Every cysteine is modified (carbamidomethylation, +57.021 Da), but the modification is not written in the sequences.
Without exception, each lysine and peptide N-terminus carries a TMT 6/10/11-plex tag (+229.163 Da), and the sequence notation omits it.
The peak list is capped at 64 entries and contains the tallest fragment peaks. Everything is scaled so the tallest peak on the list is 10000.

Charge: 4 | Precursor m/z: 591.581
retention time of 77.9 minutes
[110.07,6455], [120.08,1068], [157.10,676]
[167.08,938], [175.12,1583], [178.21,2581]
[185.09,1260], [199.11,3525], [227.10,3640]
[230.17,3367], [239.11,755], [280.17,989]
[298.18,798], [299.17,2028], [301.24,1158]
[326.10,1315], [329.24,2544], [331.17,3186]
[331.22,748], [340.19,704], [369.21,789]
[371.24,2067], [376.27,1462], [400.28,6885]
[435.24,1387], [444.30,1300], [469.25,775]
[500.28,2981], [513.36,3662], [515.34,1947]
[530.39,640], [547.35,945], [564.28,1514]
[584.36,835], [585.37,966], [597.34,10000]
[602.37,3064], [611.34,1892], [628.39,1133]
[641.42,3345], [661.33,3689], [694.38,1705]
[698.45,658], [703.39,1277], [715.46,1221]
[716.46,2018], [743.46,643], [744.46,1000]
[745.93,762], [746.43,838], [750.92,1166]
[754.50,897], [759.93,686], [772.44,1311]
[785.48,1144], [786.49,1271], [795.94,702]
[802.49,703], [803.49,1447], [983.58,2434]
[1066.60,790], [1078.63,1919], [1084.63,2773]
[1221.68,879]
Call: VAIQLNDTHPSLAIPELM[Oxidation]R (fairly high)
Matched intensity: 72% | Bond coverage: 14 of 18 | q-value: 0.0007 | Order not shown by the fragments: N6-D7, P10-S11, A13-I14, L17-M18
Identified fragments:
[110.07,6455] [imm(H)], [120.08,1068] [?], [157.10,676] [internal PS-CO]
[167.08,938] [internal PS-H2O], [175.12,1583] [y1+], [178.21,2581] [?]
[185.09,1260] [internal PS], [199.11,3525] [internal PE-CO], [227.10,3640] [internal PE]
[230.17,3367] [cleaved tag], [239.11,755] [internal TH], [280.17,989] [internal PSL-H2O]
[298.18,798] [internal PSL], [299.17,2028] [y5-CH4SO++], [301.24,1158] [a1+]
[326.10,1315] [?], [329.24,2544] [b1+], [331.17,3186] [y5++]
[331.22,748] [?], [340.19,704] [internal IPE], [369.21,789] [internal PSLA]
[371.24,2067] [y3-CH4SO+], [376.27,1462] [?], [400.28,6885] [b2+]
[435.24,1387] [y3+], [444.30,1300] [?], [469.25,775] [?]
[500.28,2981] [y4-CH4SO+], [513.36,3662] [b3+], [515.34,1947] [?]
[530.39,640] [?], [547.35,945] [?], [564.28,1514] [y4+]
[584.36,835] [?], [585.37,966] [?], [597.34,10000] [y5-CH4SO+]
[602.37,3064] [?], [611.34,1892] [b9++], [628.39,1133] [?]
[641.42,3345] [b4+], [661.33,3689] [y5+], [694.38,1705] [b11-H2O++]
[698.45,658] [?], [703.39,1277] [b11++], [715.46,1221] [?]
[716.46,2018] [?], [743.46,643] [?], [744.46,1000] [?]
[745.93,762] [?], [746.43,838] [?], [750.92,1166] [b12-H2O++]
[754.50,897] [b5+], [759.93,686] [b12++], [772.44,1311] [?]
[785.48,1144] [?], [786.49,1271] [?], [795.94,702] [?]
[802.49,703] [?], [803.49,1447] [?], [983.58,2434] [b7+]
[1066.60,790] [?], [1078.63,1919] [y10-CH4SO+], [1084.63,2773] [b8+]
[1221.68,879] [b9+]

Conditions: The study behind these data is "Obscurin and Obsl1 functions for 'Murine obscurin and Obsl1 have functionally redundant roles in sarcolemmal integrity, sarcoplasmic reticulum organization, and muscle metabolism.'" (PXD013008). The specimen is from Mus musculus. The sample: run type: fraction series; material: tibialis anterior muscle. Proteins were proteolysed with trypsin. Acquired on LTQ Orbitrap Elite with HCD.